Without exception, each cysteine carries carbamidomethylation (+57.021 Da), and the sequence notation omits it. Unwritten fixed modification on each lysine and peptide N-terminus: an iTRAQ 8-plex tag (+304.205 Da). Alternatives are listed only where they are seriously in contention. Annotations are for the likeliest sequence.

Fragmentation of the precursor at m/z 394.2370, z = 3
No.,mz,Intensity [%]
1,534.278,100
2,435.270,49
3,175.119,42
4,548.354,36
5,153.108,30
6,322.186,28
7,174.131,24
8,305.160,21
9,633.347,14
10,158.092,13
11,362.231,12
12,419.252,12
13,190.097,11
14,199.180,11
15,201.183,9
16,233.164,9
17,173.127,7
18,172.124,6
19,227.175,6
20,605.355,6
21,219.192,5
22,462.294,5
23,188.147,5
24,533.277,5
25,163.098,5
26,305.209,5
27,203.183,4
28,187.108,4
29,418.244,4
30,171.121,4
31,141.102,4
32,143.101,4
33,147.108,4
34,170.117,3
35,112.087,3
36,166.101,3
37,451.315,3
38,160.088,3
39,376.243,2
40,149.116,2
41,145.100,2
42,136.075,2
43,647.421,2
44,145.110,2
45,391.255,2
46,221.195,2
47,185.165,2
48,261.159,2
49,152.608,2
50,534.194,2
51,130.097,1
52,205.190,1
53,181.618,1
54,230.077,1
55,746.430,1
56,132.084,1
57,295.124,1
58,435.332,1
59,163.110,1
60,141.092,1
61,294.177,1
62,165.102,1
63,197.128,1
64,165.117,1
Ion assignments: 112.087 [imm R-NH3], 158.092 [y1-NH3], 175.119 [y1], 199.180 [int LI-CO], 227.175 [int LI], 233.164 [int IF-CO], 261.159 [int IF], 305.160 [y2-NH3], 305.209 [tag ion], 322.186 [y2], 362.231 [b1], 391.255 [a2], 418.244 [y3-NH3], 419.252 [b2], 435.270 [y3], 534.278 [b3], 548.354 [y4], 605.355 [a4], 633.347 [b4], 647.421 [y5], 746.430 [b5]
What it could be:
1. GGDVLIFR - confident
Modifications: only the fixed ones
Precursor error: -2.3 ppm
Share of listed intensity explained: 67%
Backbone bonds with an ion: 7 of 7
Observed mass: 1179.689 Da
Residues the ladder does not order: none

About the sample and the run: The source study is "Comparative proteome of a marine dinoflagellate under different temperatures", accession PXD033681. Sample: Prorocentrum donghaiense. Experimental condition: material: cells; medium: K medium in filtered seawater (30 psu); itraq mix: 19, 22, 25 and 28 °C, two biological replicates each. The peptides come from proteins digested with trypsin. Recorded with HCD fragmentation (instrument: Q Exactive).